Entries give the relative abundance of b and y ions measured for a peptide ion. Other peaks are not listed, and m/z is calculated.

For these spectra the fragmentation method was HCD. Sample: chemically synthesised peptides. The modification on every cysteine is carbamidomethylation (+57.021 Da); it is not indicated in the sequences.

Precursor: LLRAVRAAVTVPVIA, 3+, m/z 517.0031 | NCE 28
203.139,30% y2+;
399.260,2% y4+;
526.340,5% b10++;
575.875,56% b11++;
624.401,5% b12++;
673.935,100% b13++;
730.477,6% b14++

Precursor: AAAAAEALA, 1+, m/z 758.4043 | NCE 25
143.081,1% b2+;
203.139,2% y2+;
214.119,5% b3+;
285.156,17% b4+;
356.193,21% b5+;
403.219,4% y4+;
474.256,3% y5+;
485.235,59% b6+;
545.293,2% y6+;
556.273,100% b7+;
616.330,2% y7+;
669.357,53% b8+

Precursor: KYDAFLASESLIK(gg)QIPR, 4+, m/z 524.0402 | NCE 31
175.119,8% y1+;
272.172,75% y2+;
313.153,2% b5++;
369.695,4% b6++;
378.230,15% y5++;
385.256,24% y3+;
405.213,2% b7++;
407.193,5% b3+;
434.772,13% y6++;
478.230,26% b4+;
491.314,7% y7++;
513.314,40% y4+;
534.830,19% y8++;
599.351,7% y9++;
625.298,100% b5+;
642.867,26% y10++;
678.386,22% y11++;
734.928,4% y12++;
738.382,43% b6+;
755.452,53% y5+;
809.419,12% b7+;
868.536,31% y6+;
896.451,2% b8+;
981.620,7% y7+;
1068.652,13% y8+

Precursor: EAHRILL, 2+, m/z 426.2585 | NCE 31
132.102,55% y1+;
245.186,21% y2+;
247.627,18% b4++;
304.169,18% b5++;
326.219,100% y5++;
360.711,52% b6++;
361.737,31% y6++;
494.247,57% b4+;
514.371,87% y4+;
607.331,30% b5+;
651.430,97% y5+;
720.415,19% b6+;
722.467,19% y6+

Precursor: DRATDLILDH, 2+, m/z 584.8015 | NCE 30
156.077,100% y1+;
271.104,56% y2+;
272.135,3% b2+;
336.669,2% b6++;
384.188,26% y3+;
393.211,2% b7++;
497.272,3% y4+;
527.288,30% y9++;
559.247,26% b5+;
610.356,10% y5+;
672.331,26% b6+;
725.383,3% y6+;
785.415,37% b7+;
826.430,2% y7+;
897.468,2% y8+;
898.499,43% b8+;
1013.526,84% b9+

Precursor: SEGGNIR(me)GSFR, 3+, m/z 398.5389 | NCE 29
175.119,5% y1+;
217.082,8% b2+;
318.682,1% y5++;
375.224,3% y6++;
409.219,1% y3+;
432.246,1% y7++;
460.757,7% y8++;
466.241,8% y4+;
489.267,100% y9++;
553.789,12% y10++

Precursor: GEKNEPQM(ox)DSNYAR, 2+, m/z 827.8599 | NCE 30
175.119,10% y1+;
187.071,3% b2+;
246.156,6% y2+;
315.166,8% b3+;
409.219,4% y3+;
429.209,22% b4+;
523.216,4% b9++;
523.262,1% y4+;
549.238,12% y9++;
558.252,54% b5+;
610.294,26% y5+;
655.305,3% b6+;
725.321,12% y6+;
734.828,35% y12++;
783.363,3% b7+;
799.349,3% y13++;
872.357,7% y7+;
930.399,1% b8+;
1000.415,4% y8+;
1045.426,7% b9+;
1097.468,100% y9+;
1226.511,19% y10+;
1340.554,21% y11+